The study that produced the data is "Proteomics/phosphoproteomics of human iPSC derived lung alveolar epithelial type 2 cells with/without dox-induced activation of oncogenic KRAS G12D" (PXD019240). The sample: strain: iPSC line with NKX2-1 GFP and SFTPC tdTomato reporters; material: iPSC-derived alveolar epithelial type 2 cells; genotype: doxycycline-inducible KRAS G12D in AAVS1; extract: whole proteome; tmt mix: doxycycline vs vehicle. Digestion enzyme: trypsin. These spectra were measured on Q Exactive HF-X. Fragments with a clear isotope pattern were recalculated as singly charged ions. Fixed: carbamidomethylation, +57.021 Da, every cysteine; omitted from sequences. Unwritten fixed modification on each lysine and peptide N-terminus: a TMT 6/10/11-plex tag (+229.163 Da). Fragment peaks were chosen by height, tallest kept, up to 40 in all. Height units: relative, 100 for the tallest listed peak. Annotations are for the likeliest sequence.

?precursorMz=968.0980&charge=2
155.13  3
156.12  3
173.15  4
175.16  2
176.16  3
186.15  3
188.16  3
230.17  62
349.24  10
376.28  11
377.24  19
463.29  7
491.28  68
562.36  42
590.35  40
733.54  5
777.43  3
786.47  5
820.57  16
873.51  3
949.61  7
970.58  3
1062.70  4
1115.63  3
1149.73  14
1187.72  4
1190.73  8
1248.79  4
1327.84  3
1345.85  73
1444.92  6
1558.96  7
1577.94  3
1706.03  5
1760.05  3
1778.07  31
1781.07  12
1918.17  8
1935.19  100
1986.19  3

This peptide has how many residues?
Residues: 11.

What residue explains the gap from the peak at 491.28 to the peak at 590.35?
Gap of 99.07 observed, consistent with residue mass 99.07 for valine (V).

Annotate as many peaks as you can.
230.17 whole tag, 349.24 a1, 376.28 y1, 377.24 b1, 463.29 a2, 491.28 b2, 562.36 a3, 590.35 b3, 733.54 y2, 786.47 b5, 820.57 y3, 873.51 b6, 949.61 y4, 1062.70 y5, 1115.63 b8, 1149.73 y6, 1248.79 y7, 1327.84 y8-H2O, 1345.85 y8, 1444.92 y9, 1558.96 y10, 1935.19 precursor

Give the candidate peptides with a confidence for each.
FNVPVSLESKK (near certain, 99%)